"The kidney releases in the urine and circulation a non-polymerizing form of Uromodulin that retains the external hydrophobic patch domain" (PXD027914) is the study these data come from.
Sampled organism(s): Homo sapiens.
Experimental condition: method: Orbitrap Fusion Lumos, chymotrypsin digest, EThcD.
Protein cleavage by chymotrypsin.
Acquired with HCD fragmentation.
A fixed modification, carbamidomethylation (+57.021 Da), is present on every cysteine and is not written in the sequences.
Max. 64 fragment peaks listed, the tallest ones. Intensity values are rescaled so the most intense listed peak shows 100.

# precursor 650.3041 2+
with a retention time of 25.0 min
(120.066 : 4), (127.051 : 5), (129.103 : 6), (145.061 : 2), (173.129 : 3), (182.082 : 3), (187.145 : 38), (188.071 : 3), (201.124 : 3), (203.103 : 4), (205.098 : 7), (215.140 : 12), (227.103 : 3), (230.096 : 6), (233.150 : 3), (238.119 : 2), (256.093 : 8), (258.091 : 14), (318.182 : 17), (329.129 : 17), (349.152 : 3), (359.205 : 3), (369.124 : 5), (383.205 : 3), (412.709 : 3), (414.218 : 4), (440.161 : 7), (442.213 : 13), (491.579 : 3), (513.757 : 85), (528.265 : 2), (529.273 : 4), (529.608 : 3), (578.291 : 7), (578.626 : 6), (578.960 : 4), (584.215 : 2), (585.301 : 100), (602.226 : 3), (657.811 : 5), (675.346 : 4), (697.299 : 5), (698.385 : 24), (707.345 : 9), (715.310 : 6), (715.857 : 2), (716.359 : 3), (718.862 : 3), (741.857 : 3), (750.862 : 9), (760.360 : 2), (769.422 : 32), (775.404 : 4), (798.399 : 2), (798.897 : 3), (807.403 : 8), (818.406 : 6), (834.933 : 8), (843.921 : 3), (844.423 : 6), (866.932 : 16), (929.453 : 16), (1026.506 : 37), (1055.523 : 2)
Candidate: GSEPCALPERPS, probability 0.99
Mods: only the fixed ones
Precursor mass error: +0.9 ppm
Share of listed intensity explained: 61%
Backbone bonds with an ion: 8 of 11
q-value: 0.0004
From protein: Prostate-specific antigen (KLK3, P07288)
Location: 230-241
Taxon: Homo sapiens
Neutral mass: 1298.594 Da
Labelled peaks: y5 = 585.301 | y9++ = 513.757 | y9 = 1026.506 | y7 = 769.422 | y6 = 698.385 | int(PCA) = 329.129 | y8 = 929.453 | int(PC) = 258.091 | int(PCAL) = 442.213 | b3-H2O = 256.093 | int(PC-CO) = 230.096 | b7 = 715.310 | b7-H2O = 697.299 | b2-H2O = 127.051 | y2 = 203.103 | y3 = 359.205 | int(PER) = 383.205 | b6 = 602.226 | int(EP) = 227.103 | b2 = 145.061 | b6-H2O = 584.215